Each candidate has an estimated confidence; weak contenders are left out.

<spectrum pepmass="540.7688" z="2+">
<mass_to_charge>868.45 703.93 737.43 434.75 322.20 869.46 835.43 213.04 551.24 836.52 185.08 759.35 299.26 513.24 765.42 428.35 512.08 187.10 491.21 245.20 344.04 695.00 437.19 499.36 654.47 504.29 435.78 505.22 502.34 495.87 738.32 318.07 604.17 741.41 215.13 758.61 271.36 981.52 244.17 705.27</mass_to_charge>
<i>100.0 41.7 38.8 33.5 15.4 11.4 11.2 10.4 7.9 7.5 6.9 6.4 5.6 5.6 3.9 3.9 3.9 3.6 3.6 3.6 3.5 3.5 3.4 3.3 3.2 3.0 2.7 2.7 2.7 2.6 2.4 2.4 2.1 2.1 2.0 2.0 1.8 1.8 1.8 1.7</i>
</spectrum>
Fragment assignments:
868.45 y6
737.43 y5
434.75 y6^2+
322.20 y2
869.46 y6 M+1
213.04 b2
551.24 y4
185.08 a2
759.35 b6
513.24 b4-17
491.21 y7^2+
437.19 y3
502.34 a4
738.32 y5 M+1
741.41 b6-18
Plausible peptides:
1) VIMWNDFR (prob. 99%)
Modifications: none; Formula: C50H73N13O12S; Calculated monoisotopic mass: 1079.5222 Da; Precursor error: +0.8 ppm; Share of listed intensity explained: 67%; Cleavages seen: 6 of 7; Protein: Type II restriction enzyme BsuMI component YdiS (ydiS, O34885); Location: 250-257; Organism: Bacillus subtilis; Stretches of unproven order: F7-R8

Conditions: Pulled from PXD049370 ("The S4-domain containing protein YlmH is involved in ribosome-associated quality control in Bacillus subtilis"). Sample organism: Bacillus subtilis subsp. subtilis str. 168. Recorded for this sample: strain: 168; material: cells; medium: LB; extract: anti-FLAG affinity pull-down, in-gel tryptic digest. The peptides come from proteins digested with trypsin. Mass spectrometer: Q Exactive Plus. Low-resolution MS/MS; allow 0.5 m/z on fragment masses.